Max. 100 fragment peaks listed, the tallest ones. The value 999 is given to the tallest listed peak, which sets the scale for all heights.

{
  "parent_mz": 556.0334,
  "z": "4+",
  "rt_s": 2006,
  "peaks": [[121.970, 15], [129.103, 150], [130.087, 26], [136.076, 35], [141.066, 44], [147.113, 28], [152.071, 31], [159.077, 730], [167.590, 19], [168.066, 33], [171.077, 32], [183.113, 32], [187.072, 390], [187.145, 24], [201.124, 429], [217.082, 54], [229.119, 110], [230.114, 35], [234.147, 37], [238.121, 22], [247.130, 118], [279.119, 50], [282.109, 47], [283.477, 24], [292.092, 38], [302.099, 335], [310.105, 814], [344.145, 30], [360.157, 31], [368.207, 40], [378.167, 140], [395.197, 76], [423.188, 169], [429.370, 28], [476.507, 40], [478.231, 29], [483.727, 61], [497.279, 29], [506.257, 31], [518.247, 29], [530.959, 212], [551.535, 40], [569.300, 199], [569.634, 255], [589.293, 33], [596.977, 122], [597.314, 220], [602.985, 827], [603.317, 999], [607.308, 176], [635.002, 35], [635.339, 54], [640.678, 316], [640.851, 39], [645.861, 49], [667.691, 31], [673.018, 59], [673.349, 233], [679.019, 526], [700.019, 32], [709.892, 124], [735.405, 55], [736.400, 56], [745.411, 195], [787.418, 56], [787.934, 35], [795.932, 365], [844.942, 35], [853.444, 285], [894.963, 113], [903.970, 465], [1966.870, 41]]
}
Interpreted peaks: y11^2 (645.86), y12^2 (709.89), y13^2 (745.41), y13^3 (497.28), y14^2 (795.93), y14^3 (530.96), y15^2 (853.44), y15^3 (569.30), y16^2 (903.97), y16^3 (602.99), y17^3 (640.68), y18^3 (679.02), b2 (187.07), b3 (302.10), y13-H2O^2 (736.40), y14-NH3^2 (787.42), y15-NH3^2 (844.94), y16-H2O^2 (894.96), a2 (159.08), precursor-H2O^4 (551.54), internal DL-CO (201.12), internal TD (217.08), internal DL (229.12), internal QT (230.11), y15^3 M+1 (569.63), y16^3 M+1 (603.32)
Suggested sequence: DADLTDTAQTRALFEKVQ[+0.9840]PT [fair, 80%] / DADLTDTAQ[+0.9840]TRALFEKVQPT [speculative, 10%]
Source protein: GDP-L-fucose synthase (GFUS, Q13630)
Position in protein: 45-64
Protein's organism: Homo sapiens
Measured neutral mass: 2220.104 Da

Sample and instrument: Organism: Homo sapiens. Tandem mass spectra were obtained by HCD.